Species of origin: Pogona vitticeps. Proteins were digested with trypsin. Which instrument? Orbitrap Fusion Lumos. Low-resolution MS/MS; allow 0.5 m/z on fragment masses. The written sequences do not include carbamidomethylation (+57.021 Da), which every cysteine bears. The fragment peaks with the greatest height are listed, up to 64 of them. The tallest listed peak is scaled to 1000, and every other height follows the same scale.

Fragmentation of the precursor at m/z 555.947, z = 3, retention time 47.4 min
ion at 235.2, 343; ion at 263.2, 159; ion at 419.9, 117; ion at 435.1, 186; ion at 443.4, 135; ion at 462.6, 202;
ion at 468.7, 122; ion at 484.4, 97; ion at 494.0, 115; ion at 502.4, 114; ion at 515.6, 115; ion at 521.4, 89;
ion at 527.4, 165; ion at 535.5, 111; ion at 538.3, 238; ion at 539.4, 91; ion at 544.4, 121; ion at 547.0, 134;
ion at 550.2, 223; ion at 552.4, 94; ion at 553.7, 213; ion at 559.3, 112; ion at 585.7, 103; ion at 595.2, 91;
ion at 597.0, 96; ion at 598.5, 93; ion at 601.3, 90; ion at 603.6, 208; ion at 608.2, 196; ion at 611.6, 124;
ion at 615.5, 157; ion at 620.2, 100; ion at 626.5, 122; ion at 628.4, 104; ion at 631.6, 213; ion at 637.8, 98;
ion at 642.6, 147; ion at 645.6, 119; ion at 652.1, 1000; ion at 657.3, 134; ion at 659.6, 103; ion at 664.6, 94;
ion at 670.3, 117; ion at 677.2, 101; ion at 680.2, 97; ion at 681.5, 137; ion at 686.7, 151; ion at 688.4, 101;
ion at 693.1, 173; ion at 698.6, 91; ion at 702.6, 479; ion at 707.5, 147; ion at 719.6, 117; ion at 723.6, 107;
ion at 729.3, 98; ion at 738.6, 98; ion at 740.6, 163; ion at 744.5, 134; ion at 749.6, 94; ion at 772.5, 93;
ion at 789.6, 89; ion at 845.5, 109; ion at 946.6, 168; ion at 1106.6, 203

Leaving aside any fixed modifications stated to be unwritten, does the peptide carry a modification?
No reportable modification.

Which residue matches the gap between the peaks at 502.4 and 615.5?
The gap equals 113.1 and corresponds to leucine or isoleucine (L/I), which has a residue mass of 113.1.

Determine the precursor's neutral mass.
1664.819 Da, obtained as 3 × (m/z − 1.00728).

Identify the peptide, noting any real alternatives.
DFTPVCTTELGRAAK
Conf.: 99%

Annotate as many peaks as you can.
235.2 (a2) | 263.2 (b2) | 484.4 (y5-H2O) | 502.4 (y5) | 550.2 (p-H2O 3+) | 603.6 (y11 2+) | 611.6 (b11 2+) | 615.5 (y6) | 652.1 (y12 2+) | 702.6 (y13 2+) | 744.5 (y7) | 845.5 (y8) | 946.6 (y9) | 1106.6 (y10)